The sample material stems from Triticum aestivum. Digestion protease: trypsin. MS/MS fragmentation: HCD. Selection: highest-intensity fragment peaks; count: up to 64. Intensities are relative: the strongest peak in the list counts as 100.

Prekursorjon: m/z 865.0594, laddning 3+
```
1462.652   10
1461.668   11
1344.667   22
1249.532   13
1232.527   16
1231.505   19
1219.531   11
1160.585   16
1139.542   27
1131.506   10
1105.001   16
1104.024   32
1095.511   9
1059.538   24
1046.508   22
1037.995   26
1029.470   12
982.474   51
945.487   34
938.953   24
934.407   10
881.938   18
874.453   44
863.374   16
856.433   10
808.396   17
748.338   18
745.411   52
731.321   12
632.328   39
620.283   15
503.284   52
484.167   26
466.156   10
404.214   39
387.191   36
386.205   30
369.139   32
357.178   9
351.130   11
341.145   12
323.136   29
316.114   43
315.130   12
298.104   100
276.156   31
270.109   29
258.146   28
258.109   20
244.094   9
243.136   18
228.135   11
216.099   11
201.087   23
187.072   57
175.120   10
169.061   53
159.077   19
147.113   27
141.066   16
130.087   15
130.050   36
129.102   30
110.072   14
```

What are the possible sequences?
EGEADQSNFRDPSTNAELEVQEK, confident, 99%

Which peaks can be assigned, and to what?
y1-H2O at 129.102 | y1-NH3 at 130.087 | y1 at 147.113 | a2 at 159.077 | b2-H2O at 169.061 | b2 at 187.072 | internal EA at 201.087 | internal QS at 216.099 | internal VQ at 228.135 | internal EL at 243.136 | internal DQ at 244.094 | internal QE at 258.109 | y2-H2O at 258.146 | y2 at 276.156 | b3-H2O at 298.104 | internal ADQ at 315.130 | b3 at 316.114 | internal EVQ at 357.178 | b4-H2O at 369.139 | y3-H2O at 386.205 | y3-NH3 at 387.191 | y3 at 404.214 | b5-H2O at 484.167 | y4 at 503.284 | y5 at 632.328 | y6 at 745.411 | y14++ at 808.396 | y7-H2O at 856.433 | y7 at 874.453 | y15++ at 881.938 | y16++ at 938.953 | y8 at 945.487 | y17++ at 982.474 | y18-NH3++ at 1037.995 | y18++ at 1046.508 | y9 at 1059.538 | y19-NH3++ at 1095.511 | y19++ at 1104.024 | y20++ at 1139.542 | y10 at 1160.585 | b11-H2O at 1231.505 | y12 at 1344.667

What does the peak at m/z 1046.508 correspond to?
m/z 1046.508 is y18++: the last 18 residues (QSNFRDPSTNAELEVQEK), charge 2+.

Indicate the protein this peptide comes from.
Putative eukaryotic peptide chain release factor subunit 1-3 (LOC123095813, I3NM28), residues 350 to 372.

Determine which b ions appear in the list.
b2 and b3.

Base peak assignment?
That peak, m/z 298.104, is b3-H2O: the first 3 residues (EGE), charge 1+ after loss of water.